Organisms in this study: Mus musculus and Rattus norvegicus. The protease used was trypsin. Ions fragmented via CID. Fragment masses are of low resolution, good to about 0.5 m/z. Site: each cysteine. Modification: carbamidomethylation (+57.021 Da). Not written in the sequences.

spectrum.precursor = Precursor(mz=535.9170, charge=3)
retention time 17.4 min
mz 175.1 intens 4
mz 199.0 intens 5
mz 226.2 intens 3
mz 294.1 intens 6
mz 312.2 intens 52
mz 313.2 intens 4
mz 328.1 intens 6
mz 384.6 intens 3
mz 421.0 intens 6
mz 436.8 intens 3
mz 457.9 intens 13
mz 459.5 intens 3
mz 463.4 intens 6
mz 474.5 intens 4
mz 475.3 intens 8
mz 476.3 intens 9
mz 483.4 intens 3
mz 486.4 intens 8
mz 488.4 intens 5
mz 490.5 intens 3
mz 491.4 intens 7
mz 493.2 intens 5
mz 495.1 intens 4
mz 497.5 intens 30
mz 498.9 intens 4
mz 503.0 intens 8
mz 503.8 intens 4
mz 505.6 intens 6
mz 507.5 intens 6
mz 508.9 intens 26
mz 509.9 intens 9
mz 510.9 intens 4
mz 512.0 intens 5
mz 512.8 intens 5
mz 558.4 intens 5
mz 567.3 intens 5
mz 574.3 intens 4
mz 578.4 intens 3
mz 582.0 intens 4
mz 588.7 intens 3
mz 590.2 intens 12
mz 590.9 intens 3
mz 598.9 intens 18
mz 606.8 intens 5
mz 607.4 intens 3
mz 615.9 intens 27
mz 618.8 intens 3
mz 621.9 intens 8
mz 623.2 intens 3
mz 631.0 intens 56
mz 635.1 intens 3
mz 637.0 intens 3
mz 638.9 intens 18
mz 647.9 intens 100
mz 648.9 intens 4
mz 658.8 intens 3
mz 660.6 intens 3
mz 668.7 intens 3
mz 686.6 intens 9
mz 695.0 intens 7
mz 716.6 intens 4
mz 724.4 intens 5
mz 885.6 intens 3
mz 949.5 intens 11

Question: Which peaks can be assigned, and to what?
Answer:
175.1 y1+ +R
312.2 y2+ +H
574.3 y4+ +M[Oxidation]D
631.0 y11++
497.5 y13+++ +TE
488.4 b9++
590.2 b11++ +GM[Oxidation]
647.9 b12++ +D
621.9 y11-H2O++
686.6 y12-H2O++
328.1 b3-H2O+
638.9 b12-H2O++

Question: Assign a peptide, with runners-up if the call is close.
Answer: DTEPKPGLHGM[Oxidation]DHR
Assignment confidence: probable, 95%

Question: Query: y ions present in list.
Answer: y1, y2, y4, y11 and y13.

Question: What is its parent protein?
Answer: IQ motif and SEC7 domain-containing protein 1 (Iqsec1, Q8R0S2, Mus musculus), residues 276 to 289 (other genes whose proteins hold it: 1).